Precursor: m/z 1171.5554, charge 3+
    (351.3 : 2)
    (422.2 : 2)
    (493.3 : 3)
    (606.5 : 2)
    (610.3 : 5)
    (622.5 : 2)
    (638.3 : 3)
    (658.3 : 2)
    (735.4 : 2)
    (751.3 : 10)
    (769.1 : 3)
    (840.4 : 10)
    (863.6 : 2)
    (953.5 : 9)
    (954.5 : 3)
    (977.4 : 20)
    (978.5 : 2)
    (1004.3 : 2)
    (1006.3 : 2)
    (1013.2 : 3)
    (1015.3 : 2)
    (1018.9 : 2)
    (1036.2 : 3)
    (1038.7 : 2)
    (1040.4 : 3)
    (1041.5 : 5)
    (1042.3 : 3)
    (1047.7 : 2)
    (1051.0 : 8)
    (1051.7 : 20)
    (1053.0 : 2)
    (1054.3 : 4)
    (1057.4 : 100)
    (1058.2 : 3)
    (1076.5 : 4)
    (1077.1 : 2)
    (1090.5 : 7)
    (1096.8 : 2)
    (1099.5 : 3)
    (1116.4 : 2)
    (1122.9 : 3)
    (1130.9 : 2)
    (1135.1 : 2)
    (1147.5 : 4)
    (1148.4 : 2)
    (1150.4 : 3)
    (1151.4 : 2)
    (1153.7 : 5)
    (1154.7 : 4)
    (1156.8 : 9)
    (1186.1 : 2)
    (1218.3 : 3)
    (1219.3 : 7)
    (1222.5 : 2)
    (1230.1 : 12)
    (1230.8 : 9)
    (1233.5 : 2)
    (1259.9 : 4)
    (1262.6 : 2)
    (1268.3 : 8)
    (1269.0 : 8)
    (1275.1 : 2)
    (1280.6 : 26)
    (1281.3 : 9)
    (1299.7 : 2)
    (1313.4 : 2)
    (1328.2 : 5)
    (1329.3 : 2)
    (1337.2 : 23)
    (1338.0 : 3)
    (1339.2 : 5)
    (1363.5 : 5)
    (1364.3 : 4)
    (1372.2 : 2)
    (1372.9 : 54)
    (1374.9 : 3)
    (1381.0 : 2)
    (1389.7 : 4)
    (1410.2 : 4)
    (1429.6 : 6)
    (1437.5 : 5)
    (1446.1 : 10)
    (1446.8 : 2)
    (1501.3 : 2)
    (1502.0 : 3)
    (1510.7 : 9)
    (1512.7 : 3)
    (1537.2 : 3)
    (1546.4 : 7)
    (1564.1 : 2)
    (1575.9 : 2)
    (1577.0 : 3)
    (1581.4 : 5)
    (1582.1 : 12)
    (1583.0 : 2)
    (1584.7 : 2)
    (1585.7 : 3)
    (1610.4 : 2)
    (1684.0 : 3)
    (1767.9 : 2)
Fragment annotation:
351.3: y3
422.2: y4
493.3: y5
638.3: b6-18
735.4: y7
751.3: b7-18
840.4: b8
863.6: y8
953.5: b9
954.5: b9 iso1
977.4: y9
978.5: y9 iso1
1013.2: y18(2+)
1041.5: y19(2+)
1051.7: y29-17(3+) or y29-18(3+)
1057.4: y29(3+)
1076.5: y10
1156.8: y21(2+)
1230.1: y22(2+)
1268.3: b23(2+)
1280.6: y23(2+)
1337.2: y24(2+)
1372.9: y25(2+)
1389.7: b25(2+)
1446.1: b26(2+)
1510.7: b27(2+)
1546.4: b28(2+)
1582.1: b29(2+)
1585.7: b15
1610.4: b30(2+)
Peptide candidates:
1. C[+39.9949]TVPNTIALTFDDGPHIWTENAVNQLEAAGM[+15.9949]K (0.70)
Neutral mass: 3511.644 Da

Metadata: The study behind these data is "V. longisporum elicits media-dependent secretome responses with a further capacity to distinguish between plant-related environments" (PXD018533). The sample under study is from Verticillium longisporum. The study compares the secreted proteins (exoproteome) of the vascular plant pathogen Verticillium longisporum grown in different media, including non-plant media, pectin-rich simulated xylem medium and xylem sap extracted from Brassica napus. Pre-grown mycelium was shifted into each medium for four days, and supernatant proteins were analysed by gel-based label-free LC-MS/MS. Experimental condition: strain: Vl43; material: culture supernatant (exoproteome); medium: simulated xylem medium; time: 4 days in test medium after 4 days pre-culture. The digestion used trypsin. Run on LTQ Orbitrap Velos, fragmented with CID. Fragment m/z values are accurate only to about 0.5.